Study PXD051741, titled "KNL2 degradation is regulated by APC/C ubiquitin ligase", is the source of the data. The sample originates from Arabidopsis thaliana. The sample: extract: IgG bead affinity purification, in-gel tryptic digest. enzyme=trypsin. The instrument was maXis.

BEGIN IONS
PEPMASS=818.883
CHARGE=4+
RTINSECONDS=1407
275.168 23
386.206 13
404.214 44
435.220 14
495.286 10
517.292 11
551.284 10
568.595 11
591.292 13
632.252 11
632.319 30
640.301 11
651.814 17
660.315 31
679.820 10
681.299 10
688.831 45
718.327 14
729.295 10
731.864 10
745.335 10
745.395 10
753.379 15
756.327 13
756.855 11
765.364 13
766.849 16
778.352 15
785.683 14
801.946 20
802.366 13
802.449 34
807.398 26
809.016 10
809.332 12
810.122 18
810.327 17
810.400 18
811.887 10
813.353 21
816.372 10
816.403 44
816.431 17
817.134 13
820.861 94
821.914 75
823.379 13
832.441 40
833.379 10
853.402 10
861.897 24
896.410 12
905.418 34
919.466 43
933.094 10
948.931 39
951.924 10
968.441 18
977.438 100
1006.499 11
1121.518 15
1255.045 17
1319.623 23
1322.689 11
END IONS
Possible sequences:
#1 KQGSSSVSGTRPSDSSSSSSGPTDSSSLDIEQK (confidence 0.90)
Mods: none; Calculated monoisotopic mass: 3271.4924 Da; Bond coverage: 13 of 32; Order taken from the database: K1-T10, R11-S18, P22-T23, Q32-K33
Fragment matches:
977.438  b21++
688.831  y13++
404.214  y3
919.466  b10
832.441  y7
948.931  b20++
905.418  b19++
660.315  y12++
632.319  y5
861.897  b18++
275.168  y2
1319.623  y12
968.441  b21-H2O++
651.814  y12-NH3++
766.849  y15-H2O++
1121.518  y10
386.206  y3-H2O
756.327  b24+++
896.410  b19-H2O++
517.292  y4
1006.499  y9
679.820  y13-H2O++
745.395  y6